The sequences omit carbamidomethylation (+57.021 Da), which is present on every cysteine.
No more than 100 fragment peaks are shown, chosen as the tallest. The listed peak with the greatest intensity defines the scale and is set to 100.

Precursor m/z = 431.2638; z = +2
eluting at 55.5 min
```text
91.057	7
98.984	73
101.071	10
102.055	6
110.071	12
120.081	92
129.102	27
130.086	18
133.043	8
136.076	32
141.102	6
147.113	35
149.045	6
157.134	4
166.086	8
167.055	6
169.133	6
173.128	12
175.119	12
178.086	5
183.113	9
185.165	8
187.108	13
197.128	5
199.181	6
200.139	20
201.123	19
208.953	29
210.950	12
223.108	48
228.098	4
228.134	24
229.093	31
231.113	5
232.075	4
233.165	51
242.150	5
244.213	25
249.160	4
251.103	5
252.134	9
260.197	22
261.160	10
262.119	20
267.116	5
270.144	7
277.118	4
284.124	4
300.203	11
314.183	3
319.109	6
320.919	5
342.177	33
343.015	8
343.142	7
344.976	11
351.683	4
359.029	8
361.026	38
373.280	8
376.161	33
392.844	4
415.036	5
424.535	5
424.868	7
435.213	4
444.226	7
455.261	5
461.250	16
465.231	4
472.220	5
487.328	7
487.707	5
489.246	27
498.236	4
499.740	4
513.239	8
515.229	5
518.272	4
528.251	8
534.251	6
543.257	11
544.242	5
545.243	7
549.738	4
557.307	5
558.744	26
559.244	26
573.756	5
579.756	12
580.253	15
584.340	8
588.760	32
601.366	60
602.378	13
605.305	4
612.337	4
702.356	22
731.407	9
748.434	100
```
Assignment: IFNNIIK
Posterior probability: 0.99
Theoretical neutral mass: 860.5120 Da; Mass error: +1.2 ppm; Share of listed intensity explained: 38%; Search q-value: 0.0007; Source protein: Diaphanous protein, homolog 2, putative (EHI_197550, C4LVH1); Protein positions: 224-230; Neutral mass: 860.513 Da; Residues whose order the peaks leave open: none
Fragment annotation: imm. F 120.081, y1-H2O 129.102, y1-NH3 130.086, y1 147.113, a2 233.165, y2 260.197, b2 261.160, NNI internal 342.177, y3 373.280, FNN internal 376.161, NNII internal 455.261, a4 461.250, b4-NH3 472.220, y4 487.328, b4 489.246, y5-NH3 584.340, y5 601.366, y6-NH3 731.407, y6 748.434

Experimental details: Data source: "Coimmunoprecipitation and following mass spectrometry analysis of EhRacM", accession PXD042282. Organism of origin: Entamoeba histolytica HM-1:IMSS. Recorded for this sample: strain: HM-1:IMSS; material: trophozoites; genotype: empty vector (pEhEx-HA mock); treatment: DSP crosslinking; medium: BIS medium; extract: anti-HA co-immunoprecipitation eluate. The digesting enzyme was trypsin. Instrument used: Orbitrap Fusion Lumos.